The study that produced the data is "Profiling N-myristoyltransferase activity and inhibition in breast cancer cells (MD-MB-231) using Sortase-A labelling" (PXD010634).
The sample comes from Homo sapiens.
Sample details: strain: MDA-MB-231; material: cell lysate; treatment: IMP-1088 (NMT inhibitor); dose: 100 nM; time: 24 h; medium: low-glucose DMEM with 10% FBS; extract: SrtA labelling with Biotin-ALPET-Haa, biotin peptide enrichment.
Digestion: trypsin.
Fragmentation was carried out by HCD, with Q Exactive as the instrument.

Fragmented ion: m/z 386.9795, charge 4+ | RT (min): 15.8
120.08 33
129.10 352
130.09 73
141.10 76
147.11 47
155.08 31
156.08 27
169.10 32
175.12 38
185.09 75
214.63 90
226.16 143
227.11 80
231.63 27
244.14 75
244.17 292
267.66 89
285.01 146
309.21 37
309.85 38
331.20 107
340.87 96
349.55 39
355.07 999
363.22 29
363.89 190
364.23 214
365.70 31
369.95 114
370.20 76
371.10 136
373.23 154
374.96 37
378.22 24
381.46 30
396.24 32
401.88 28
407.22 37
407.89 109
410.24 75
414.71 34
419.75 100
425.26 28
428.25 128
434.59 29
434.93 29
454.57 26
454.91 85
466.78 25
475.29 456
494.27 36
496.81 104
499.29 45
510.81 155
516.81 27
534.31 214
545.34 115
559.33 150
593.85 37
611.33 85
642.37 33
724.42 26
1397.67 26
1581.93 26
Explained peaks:
y1 +K: 147.11
y2 +P: 244.17
y3 +S: 331.20
y4 +P: 428.25
y4++: 214.63
y5 +A: 499.29
b2 +SR: 244.14
b8++: 475.29
b9+++ +P: 349.55
b10++ +A: 559.33
b10+++: 373.23
b12+++ +PS: 434.59
y1-H2O: 129.10
y1-NH3: 130.09
y2-H2O: 226.16
y4-H2O: 410.24
b2-NH3: 227.11
b8-NH3++: 466.78
b12-H2O++: 642.37
b12+++ isotope: 434.93
Sequence: SRPQVRPKPAPSPK
Match confidence: very strong
Other contenders: -
Modified residues: none
Molecular formula: C68H117N23O18
Mass error: -3.7 ppm
Share of listed intensity explained: 38%
Protein: SH3 and PX domain-containing protein 2B (SH3PXD2B, A1X283)
Species: Homo sapiens
Precursor neutral mass: 1543.889 Da
Residues the ladder does not order: S1-R2, P3-K8